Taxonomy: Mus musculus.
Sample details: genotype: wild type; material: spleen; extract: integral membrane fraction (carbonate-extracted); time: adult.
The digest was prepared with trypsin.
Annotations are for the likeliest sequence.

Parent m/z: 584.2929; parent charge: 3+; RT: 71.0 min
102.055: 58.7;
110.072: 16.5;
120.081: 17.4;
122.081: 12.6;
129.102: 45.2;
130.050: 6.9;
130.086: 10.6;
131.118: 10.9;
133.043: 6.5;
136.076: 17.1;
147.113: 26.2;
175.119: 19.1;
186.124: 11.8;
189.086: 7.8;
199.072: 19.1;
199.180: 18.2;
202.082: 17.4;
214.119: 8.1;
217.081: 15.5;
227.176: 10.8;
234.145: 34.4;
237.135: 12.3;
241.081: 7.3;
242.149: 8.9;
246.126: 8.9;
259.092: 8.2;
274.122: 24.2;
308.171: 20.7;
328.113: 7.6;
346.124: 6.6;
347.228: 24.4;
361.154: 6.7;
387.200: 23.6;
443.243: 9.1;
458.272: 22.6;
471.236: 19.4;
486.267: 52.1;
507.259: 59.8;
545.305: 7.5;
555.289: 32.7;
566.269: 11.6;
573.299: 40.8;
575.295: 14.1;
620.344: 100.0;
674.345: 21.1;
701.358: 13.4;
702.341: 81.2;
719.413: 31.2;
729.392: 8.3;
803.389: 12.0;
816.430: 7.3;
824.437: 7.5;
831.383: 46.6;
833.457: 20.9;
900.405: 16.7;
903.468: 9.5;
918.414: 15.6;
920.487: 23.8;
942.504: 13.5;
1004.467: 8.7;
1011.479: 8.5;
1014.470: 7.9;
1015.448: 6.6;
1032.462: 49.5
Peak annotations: 147.11 (y_1 +K), 234.15 (y_2 +S), 347.23 (y_3 +L), 507.26 (y_4 +C(+57.02)), 620.34 (y_5 +L), 719.41 (y_6 +V), 833.46 (y_7 +N), 920.49 (y_8 +S), 387.20 (b_3 +RET), 486.27 (b_4 +V), 573.30 (b_5 +S), 702.34 (b_6 +E), 831.38 (b_7 +E), 918.41 (b_8 +S), 1032.46 (b_9 +N), 566.27 (b_10^2+ +V), 129.10 (y_1-18), 130.09 (y_1-17), 816.43 (y_7-17), 903.47 (y_8-17), 555.29 (b_5-18), 900.41 (b_8-18), 458.27 (a_4), 545.31 (a_5), 674.35 (a_6), 803.39 (a_7), 1004.47 (a_9), 186.12 (int. NV-28), 189.09 (int. SE-28), 199.07 (int. SE-18), 202.08 (int. SN), 214.12 (int. NV), 217.08 (int. SE), 241.08 (int. EE-18), 246.13 (int. LC(+57.02)-28), 259.09 (int. EE), 274.12 (int. LC(+57.02)), 328.11 (int. SEE-18), 346.12 (int. SEE), 361.15 (int. C(+57.02)LS), 102.06 (imm E), 133.04 (imm C(cam))
Proposed sequence: RETVSEESNVLC(+57.02)LSK (confident)
Explained intensity: 79%
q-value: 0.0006
Source protein: Elongation factor 2 (Eef2, P58252)
Residues: 580-594
Organism: Mus musculus
Termini: one end was not made by the enzyme